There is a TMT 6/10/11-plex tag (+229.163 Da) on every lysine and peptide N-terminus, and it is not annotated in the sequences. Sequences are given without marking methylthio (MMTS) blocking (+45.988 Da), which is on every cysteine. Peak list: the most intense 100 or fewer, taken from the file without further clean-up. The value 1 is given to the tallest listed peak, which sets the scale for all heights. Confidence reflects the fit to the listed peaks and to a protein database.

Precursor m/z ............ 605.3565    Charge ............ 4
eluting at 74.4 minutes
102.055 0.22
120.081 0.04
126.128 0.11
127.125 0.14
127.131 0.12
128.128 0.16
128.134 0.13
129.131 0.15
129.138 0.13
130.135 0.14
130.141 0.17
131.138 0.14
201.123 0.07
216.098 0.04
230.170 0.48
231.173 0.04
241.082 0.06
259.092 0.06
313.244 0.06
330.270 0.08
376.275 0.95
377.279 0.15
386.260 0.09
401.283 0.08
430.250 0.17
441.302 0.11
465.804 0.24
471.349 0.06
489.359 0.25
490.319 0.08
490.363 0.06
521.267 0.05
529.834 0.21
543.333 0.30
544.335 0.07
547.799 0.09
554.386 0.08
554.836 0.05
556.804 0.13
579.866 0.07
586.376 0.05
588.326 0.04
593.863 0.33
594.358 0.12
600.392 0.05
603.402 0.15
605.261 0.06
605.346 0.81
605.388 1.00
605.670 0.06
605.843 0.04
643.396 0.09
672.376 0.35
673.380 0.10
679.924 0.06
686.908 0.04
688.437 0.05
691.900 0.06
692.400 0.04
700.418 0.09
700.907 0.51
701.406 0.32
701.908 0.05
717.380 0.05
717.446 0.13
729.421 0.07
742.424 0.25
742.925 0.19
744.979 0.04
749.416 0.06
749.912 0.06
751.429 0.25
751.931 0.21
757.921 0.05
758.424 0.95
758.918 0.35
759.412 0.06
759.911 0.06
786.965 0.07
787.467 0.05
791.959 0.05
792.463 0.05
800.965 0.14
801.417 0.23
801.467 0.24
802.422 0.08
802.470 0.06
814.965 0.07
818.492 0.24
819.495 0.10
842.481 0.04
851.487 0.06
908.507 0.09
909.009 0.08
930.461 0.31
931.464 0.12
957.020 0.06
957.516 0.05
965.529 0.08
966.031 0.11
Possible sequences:
  AELEEELKTVTNNLK - 0.99
Calculated mass: 2417.3986 Da
Share of listed intensity explained: 62%
Protein's organism: Mus musculus
Measured neutral mass: 2417.397 Da
Specificity: one end was not made by the enzyme
Order taken from the database: A1-E2
Ions assigned:
376.275	y_1
489.359	y_2
603.402	y_3
717.446	y_4
818.492	y_5
688.437	y_8^2
744.979	y_9^2
430.250	b_2
543.333	b_3
672.376	b_4
801.417	b_5
930.461	b_6
700.907	b_8^2
751.429	b_9^2
800.965	b_10^2
851.487	b_11^2
908.507	b_12^2
965.529	b_13^2
471.349	y_2-H2O
586.376	y_3-NH3
700.418	y_4-NH3
801.467	y_5-NH3
679.924	y_8-NH3^2
691.900	b_8-H2O^2
742.424	b_9-H2O^2
791.959	b_10-H2O^2
842.481	b_11-H2O^2
957.020	b_13-NH3^2
201.123	TV internal
216.098	TN internal
241.082	EE-H2O internal
259.092	EE internal
600.392	ELK internal
102.055	Imm-E
230.170	intact tag
126.128	reporter ion
127.125	reporter ion
127.131	reporter ion
128.128	reporter ion
128.134	reporter ion
129.131	reporter ion
129.138	reporter ion
130.135	reporter ion
130.141	reporter ion
131.138	reporter ion
231.173	intact tag+i
377.279	y_1+i
490.363	y_2+i
544.335	b_3+i
673.380	b_4+i
692.400	b_8-H2O^2+i
701.406	b_8^2+i
701.908	b_8^2+2i
742.925	b_9-H2O^2+i
751.931	b_9^2+i
792.463	b_10-H2O^2+i
802.422	b_5+i
802.470	y_5-NH3+i
819.495	y_5+i
909.009	b_12^2+i
931.464	b_6+i
957.516	b_13-NH3^2+i
966.031	b_13^2+i

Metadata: The biological material was derived from Mus musculus. Proteins were digested with trypsin. The instrument used was Orbitrap Fusion Lumos.